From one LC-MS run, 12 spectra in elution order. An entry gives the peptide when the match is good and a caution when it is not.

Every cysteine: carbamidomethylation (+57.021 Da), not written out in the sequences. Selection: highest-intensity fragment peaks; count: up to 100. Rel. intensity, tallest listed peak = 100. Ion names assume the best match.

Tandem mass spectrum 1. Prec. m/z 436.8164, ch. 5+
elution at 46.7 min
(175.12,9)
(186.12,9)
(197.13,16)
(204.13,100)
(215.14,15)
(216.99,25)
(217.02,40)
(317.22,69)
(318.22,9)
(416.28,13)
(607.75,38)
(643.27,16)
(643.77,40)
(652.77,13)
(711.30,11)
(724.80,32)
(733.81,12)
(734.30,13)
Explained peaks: y2 at 204.13; y3 at 317.22; b11-NH3++ at 643.77; b10-H2O++ at 607.75; b12-H2O++ at 724.80; b11-H2O++ at 643.27; a2 at 215.14; b12++ iso1 at 734.30; y4 at 416.28; b12++ at 733.81; y2-H2O at 186.12
Plausible peptides:
#1 EINDYHHAHDAYLNAVIGK | 60%

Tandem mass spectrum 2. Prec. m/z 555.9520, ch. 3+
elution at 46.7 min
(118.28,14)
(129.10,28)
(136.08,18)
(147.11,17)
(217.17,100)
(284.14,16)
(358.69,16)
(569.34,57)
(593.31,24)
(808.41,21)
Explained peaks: b5 at 569.34; y1-H2O at 129.10; y4 at 593.31; y6 at 808.41; imm Y at 136.08; y1 at 147.11; internal-PW at 284.14; b6++ at 358.69
Plausible peptides:
#1 RVAIEM[Oxidation]AASQPWYK | 90%
Backbone bonds with an ion: 5 of 13

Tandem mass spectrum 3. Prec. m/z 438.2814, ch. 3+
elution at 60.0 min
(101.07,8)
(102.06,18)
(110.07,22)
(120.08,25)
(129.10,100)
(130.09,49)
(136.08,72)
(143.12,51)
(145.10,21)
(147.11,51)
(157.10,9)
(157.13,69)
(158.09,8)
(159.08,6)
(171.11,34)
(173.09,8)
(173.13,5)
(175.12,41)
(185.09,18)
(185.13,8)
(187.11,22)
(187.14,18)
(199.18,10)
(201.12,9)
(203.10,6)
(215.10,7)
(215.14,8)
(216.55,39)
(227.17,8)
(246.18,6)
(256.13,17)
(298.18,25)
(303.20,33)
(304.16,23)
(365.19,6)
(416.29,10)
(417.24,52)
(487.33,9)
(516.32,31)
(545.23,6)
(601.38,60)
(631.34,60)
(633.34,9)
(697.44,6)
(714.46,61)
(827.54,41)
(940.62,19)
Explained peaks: y1-H2O at 129.10; y6 at 714.46; y5 at 601.38; y1 at 147.11; a2 at 143.12; y1-NH3 at 130.09; y7 at 827.54; b2 at 171.11; y8 at 940.62; y4 at 487.33; y6-NH3 at 697.44
Plausible peptides:
#1 VATTLLLNAIRK | 99%
Backbone bonds with an ion: 7 of 11

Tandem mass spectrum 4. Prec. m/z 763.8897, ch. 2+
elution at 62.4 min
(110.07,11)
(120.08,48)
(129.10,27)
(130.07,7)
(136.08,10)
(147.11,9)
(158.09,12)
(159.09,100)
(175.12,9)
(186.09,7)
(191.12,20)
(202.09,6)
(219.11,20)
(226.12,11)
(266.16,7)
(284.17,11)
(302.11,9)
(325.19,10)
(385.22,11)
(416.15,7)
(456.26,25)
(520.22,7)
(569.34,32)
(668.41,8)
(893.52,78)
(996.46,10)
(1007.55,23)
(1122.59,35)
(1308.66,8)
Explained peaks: imm W at 159.09; y8 at 893.52; imm F at 120.08; y10 at 1122.59; y5 at 569.34; y1-H2O at 129.10; y4 at 456.26; y9 at 1007.55; a2 at 191.12; b2 at 219.11; y2 at 284.17; y3 at 385.22; imm H at 110.07; internal-PQ at 226.12; internal-PQV at 325.19; internal-WD at 302.11; y1 at 147.11; y11 at 1308.66; y6 at 668.41; b4 at 520.22; y2-H2O at 266.16
Plausible peptides:
#1 FAWDNPQVLATHK | 99%
Backbone bonds with an ion: 10 of 12

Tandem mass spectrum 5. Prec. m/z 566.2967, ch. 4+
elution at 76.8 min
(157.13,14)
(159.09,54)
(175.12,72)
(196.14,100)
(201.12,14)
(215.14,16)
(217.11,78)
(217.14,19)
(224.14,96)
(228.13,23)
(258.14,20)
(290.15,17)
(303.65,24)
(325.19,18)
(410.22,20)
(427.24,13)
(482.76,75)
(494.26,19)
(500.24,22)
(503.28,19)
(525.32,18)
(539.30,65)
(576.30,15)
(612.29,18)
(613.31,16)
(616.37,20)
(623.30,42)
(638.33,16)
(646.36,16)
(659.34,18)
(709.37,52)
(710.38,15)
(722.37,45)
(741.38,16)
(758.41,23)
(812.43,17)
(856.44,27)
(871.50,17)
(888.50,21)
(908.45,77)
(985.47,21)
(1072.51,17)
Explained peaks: b9++ at 482.76; y1 at 175.12; b10++ at 539.30; y4 at 500.24; b8-NH3++ at 410.22; y7 at 812.43; y9 at 1072.51; y6 at 741.38; y5 at 613.31
Plausible peptides:
#1 RPLGHFAGQLIMEAQLMGHR | 90%
Backbone bonds with an ion: 8 of 19

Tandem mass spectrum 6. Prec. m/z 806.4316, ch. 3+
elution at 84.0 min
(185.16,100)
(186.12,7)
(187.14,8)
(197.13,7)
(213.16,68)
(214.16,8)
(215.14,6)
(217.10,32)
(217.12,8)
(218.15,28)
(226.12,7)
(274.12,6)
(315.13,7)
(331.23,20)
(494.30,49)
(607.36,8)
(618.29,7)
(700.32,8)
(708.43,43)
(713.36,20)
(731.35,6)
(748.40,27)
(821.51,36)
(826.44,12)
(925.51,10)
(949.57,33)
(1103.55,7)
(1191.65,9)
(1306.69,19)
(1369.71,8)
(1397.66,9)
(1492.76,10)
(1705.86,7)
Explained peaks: a2 at 185.16; b2 at 213.16; y4 at 494.30; y6 at 708.43; y7 at 821.51; y8 at 949.57; y2 at 218.15; y3 at 331.23; y11 at 1306.69; b8 at 826.44; y12 at 1492.76; b9 at 925.51; y10 at 1191.65; internal-IT-CO at 187.14; internal-AQD at 315.13; internal-GK at 186.12; internal-IT-H2O at 197.13; y14 at 1705.86; internal-IT at 215.14
Plausible peptides:
#1 VLAQDGKNVWDNQQITIYLAK | 99%
Backbone bonds with an ion: 12 of 20

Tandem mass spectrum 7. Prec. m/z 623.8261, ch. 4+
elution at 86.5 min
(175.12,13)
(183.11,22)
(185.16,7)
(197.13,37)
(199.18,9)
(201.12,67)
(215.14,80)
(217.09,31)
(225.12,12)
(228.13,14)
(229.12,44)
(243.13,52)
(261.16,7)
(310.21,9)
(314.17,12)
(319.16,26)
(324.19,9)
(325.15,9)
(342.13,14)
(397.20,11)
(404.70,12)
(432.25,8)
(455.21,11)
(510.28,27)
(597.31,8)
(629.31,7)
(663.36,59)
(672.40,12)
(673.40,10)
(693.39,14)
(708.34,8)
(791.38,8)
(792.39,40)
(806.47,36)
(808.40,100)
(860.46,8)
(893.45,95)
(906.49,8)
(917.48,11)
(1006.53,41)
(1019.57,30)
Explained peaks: y7 at 808.40; a2 at 215.14; b2 at 243.13; y4 at 510.28; internal-PED at 342.13; y1 at 175.12; y7++ at 404.70; b2-H2O at 225.12; internal-PEDI at 455.21; b3-H2O at 324.19; y5 at 597.31; y7-NH3 at 791.38
Plausible peptides:
#1 ELVELEKEFPEDILPNSPTHR | 90%
Backbone bonds with an ion: 5 of 20

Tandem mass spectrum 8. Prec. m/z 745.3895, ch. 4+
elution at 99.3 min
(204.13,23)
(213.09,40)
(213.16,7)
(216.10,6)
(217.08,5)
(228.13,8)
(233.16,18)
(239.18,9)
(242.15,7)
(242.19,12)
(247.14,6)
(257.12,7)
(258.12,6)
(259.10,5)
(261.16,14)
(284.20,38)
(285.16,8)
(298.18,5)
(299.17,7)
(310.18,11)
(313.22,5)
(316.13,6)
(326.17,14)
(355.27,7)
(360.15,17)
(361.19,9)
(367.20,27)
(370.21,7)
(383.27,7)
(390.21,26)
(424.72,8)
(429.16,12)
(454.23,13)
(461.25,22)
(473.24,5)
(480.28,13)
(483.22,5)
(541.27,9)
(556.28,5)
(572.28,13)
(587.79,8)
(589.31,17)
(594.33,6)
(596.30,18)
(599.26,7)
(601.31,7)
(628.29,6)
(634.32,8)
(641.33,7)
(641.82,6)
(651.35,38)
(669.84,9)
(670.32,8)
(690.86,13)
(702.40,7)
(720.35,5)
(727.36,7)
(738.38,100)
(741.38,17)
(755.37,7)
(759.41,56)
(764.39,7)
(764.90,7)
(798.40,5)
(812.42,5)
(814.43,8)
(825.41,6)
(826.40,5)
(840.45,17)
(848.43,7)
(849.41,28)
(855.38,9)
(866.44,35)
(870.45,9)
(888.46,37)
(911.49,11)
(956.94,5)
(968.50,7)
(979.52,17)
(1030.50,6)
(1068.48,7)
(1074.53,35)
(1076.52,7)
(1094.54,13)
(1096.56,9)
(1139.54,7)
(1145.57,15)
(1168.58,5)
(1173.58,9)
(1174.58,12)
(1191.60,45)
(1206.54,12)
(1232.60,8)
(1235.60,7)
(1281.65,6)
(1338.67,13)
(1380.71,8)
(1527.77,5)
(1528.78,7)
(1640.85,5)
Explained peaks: y7 at 738.38; y11 at 1191.60; internal-PD at 213.09; y6 at 651.35; y8 at 866.44; y8-NH3 at 849.41; y3 at 367.20; y11++ at 596.30; internal-FPD at 360.15; y9 at 979.52; b8 at 840.45; b7 at 741.38; b5-H2O++ at 261.16; y6++ at 326.17; b14++ at 690.86; y10 at 1094.54; y12 at 1338.67; internal-PDLQ at 454.23; y4 at 480.28; y11-NH3 at 1174.58; b2 at 242.19; internal-PESD at 429.16; y2 at 310.18; b9 at 911.49; y11-H2O at 1173.58; b11 at 1096.56; y12++ at 669.84; internal-NI at 228.13; internal-ANV at 285.16; y8-H2O++ at 424.72; y6-NH3 at 634.32; b14 at 1380.71; y11-NH3++ at 587.79; internal-AGQ at 257.12; b15++ at 764.39; b10 at 968.50; y8-H2O at 848.43; internal-LQ at 242.15; b13++ at 641.33; b15 iso1 at 1528.78; y10-H2O at 1076.52; b13 at 1281.65; internal-QS at 216.10; internal-VF at 247.14; y5 at 594.33; b16 at 1640.85; b16-NH3++ at 812.42; b3 at 313.22; internal-IFPD at 473.24; b15 at 1527.77; internal-SGN at 259.10; internal-ES at 217.08; y22-NH3++ at 1168.58
Plausible peptides:
#1 IKAPESDVAGQANVFIFPDLQSGNIGYK | 99%
Backbone bonds with an ion: 21 of 27
Probable second peptide in the scan: VAIVTDTGGVDDKSFNQSAWEGLQAWGK [z=4] - y2 at 204.13; b3 at 284.20; b4 at 383.27; y3 at 390.21; y4 at 461.25; y5 at 589.31; y7 at 759.41; b9 at 814.43; y8 at 888.46; y9 at 1074.53; y10 at 1145.57; y11 at 1232.60

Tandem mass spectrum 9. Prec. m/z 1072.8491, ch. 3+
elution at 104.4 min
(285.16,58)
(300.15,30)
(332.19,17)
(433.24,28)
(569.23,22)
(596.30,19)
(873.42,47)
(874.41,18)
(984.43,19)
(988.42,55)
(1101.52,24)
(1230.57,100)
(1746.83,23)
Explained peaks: y10 at 1230.57; y8 at 988.42; y7 at 873.42; b3 at 300.15; y4 at 433.24; y9 at 1101.52; internal-PNNQD at 569.23; y5 at 596.30; y17-NH3++ at 984.43; y3 at 332.19
Plausible peptides:
#1 GELLTTYLNQVPNNQDSVELDNYYTGQK | 90%
Backbone bonds with an ion: 8 of 27

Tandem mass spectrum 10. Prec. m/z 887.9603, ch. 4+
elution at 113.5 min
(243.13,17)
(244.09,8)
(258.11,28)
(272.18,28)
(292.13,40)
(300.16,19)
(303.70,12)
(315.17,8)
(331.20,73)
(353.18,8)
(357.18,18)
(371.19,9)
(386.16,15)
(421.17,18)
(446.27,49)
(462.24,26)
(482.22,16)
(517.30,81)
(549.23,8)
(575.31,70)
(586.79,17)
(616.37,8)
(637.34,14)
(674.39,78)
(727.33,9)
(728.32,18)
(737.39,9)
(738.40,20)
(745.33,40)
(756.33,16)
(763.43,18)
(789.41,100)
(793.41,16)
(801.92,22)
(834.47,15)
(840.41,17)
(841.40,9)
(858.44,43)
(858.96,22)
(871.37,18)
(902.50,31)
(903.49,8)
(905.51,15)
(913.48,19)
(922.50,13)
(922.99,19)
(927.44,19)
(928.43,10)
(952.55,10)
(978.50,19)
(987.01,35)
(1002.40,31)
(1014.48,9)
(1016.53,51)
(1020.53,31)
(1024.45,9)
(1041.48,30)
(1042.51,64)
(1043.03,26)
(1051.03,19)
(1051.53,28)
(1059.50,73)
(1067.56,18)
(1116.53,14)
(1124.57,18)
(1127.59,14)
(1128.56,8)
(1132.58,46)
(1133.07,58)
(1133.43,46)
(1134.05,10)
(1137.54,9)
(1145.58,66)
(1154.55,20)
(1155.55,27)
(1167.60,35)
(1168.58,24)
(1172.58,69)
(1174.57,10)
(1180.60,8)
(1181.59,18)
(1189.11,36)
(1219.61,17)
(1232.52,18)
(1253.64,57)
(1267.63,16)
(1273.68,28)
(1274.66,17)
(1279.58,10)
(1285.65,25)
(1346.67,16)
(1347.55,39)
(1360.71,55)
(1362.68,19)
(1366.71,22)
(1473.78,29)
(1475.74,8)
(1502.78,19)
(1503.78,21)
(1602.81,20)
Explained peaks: y7 at 789.41; y6 at 674.39; b10 at 1059.50; y5 at 575.31; b11 at 1172.58; y10 at 1145.58; y18-NH3++ at 1042.51; y12 at 1360.71; y9 at 1016.53; y4 at 446.27; y19++ at 1132.58; internal-YQ at 292.13; b7 at 745.33; y20++ at 1189.11; y17++ at 987.01; y8 at 902.50; b10-H2O at 1041.48; y13 at 1473.78; internal-QE at 258.11; y11 at 1273.68; y18++ iso1 at 1051.53; b11-NH3 at 1155.55; b12 at 1285.65; y14++ at 801.92; y14 at 1602.81; b11-H2O at 1154.55; internal-VEA at 300.16; b9-H2O at 927.44; y18++ at 1051.03; y16-H2O++ at 913.48; y25+++ at 978.50; internal-YQE at 421.17; internal-ENL at 357.18; b7-NH3 at 728.32; internal-EI at 243.13; b8-H2O at 840.41; y14-NH3++ at 793.41; y11++ at 637.34; y10-H2O at 1127.59; y16++ at 922.50; b9-NH3 at 928.43; b8-NH3 at 841.40; y13++ at 737.39; internal-EQL at 371.19; b7-H2O at 727.33; internal-YQEQ at 549.23; y10-NH3 at 1128.56; internal-EQL-H2O at 353.18; y20-NH3++ at 1180.60; internal-NE at 244.09; internal-ISN at 315.17
Plausible peptides:
#1 LTGTNEEISNILYQEQLELSKENLDVEATVR | 90%
Backbone bonds with an ion: 19 of 30

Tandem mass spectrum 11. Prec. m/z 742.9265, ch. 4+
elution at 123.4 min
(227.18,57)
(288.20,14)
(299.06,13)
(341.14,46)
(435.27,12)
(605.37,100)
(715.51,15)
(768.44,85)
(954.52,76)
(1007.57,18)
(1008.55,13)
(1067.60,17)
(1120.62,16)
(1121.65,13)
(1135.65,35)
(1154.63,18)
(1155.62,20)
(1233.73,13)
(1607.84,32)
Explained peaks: y5 at 605.37; y6 at 768.44; y7 at 954.52; b2 at 227.18; internal-PQD at 341.14; y13 at 1607.84; y9 at 1154.63; y8 at 1067.60; y2 at 288.20; b11 at 1233.73; y3 at 435.27
Plausible peptides:
#1 ILAQLPNRDVIKPQDLSLWYGLFLR | 90%
Backbone bonds with an ion: 10 of 24

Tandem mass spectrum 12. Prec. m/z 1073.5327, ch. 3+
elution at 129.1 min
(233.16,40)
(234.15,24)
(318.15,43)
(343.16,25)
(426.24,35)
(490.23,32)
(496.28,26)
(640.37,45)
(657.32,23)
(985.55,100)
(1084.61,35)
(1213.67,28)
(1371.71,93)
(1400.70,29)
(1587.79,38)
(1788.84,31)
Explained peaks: y9 at 985.55; y13 at 1371.71; y6 at 640.37; a2 at 233.16; y15 at 1587.79; y4 at 426.24; y10 at 1084.61; b4 at 490.23; b6-NH3 at 657.32
Plausible peptides:
#1 FLNDLALIADTDEAESESAEVTLMTLHAAK | 90%
Backbone bonds with an ion: 7 of 29

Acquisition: The sample derives from Streptococcus mutans serotype C. Sample conditions: material: cytoplasmic membrane; medium: Terleckyj defined medium; genotype: srtA deletion. The digesting enzyme was trypsin. The peptides were measured on Q Exactive HF.